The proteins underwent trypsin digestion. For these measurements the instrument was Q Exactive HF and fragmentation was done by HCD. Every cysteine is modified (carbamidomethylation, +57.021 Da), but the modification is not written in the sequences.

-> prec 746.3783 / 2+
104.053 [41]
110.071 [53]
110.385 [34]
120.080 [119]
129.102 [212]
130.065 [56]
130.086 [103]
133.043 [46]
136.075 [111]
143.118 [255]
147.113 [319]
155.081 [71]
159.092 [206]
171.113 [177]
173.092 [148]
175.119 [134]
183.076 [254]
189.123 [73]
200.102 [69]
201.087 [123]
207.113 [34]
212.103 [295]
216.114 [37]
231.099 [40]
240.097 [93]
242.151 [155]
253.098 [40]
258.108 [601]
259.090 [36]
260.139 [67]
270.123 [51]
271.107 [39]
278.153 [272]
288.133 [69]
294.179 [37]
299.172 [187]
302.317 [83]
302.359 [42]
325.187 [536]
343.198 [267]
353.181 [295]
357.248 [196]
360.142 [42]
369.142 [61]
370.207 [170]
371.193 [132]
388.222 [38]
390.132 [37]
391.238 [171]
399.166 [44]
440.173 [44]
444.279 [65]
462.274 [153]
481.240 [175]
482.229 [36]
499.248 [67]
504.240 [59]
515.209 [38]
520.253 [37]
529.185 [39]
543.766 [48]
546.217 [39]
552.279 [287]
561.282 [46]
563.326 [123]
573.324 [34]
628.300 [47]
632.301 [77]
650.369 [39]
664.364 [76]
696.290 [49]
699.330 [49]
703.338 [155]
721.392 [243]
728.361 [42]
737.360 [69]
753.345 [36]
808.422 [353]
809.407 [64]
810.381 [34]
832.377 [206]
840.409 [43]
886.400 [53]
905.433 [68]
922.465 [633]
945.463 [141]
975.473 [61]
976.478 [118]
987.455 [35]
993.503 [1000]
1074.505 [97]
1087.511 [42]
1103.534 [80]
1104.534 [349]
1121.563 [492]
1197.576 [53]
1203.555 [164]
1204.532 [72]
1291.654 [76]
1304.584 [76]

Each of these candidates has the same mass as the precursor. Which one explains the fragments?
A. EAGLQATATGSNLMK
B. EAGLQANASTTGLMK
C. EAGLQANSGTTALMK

Select C (EAGLQANSGTTALMK). Series b and y, matched ions: 13 for A, 13 for B and 17 for C.

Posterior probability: 99%
Peak labels:
Imm-M 104.053
y1-H2O 129.102
y1-NH3 130.086
internal GL-CO 143.118
y1 147.113
internal GL 171.113
a2 173.092
b2-H2O 183.076
internal QA 200.102
b2 201.087
b3-H2O 240.097
internal LQ 242.151
b3 258.108
y2 278.153
internal GLQ 299.172
a4 343.198
b4-H2O 353.181
internal AGLQ 370.207
b4 371.193
y3 391.238
y4 462.274
b5-H2O 481.240
b5-NH3 482.229
b5 499.248
b6-H2O 552.279
y11^2+ 561.282
y5 563.326
y6 664.364
y7 721.392
b8-H2O 753.345
y8 808.422
b9-H2O 810.381
y9-NH3 905.433
y9 922.465
y10-NH3 976.478
y10 993.503
y11-NH3 1104.534
y11 1121.563
b13-NH3 1197.576
y13 1291.654
Likely interfering peptide: WTEEIEAQEAER, 2+, precursor 745.84. Ions: y1 175.119, b2 288.133, y4 504.240, b4 546.217, y5 632.301, y6 703.338, y7 832.377, y8 945.463, y9 1074.505, y10 1203.555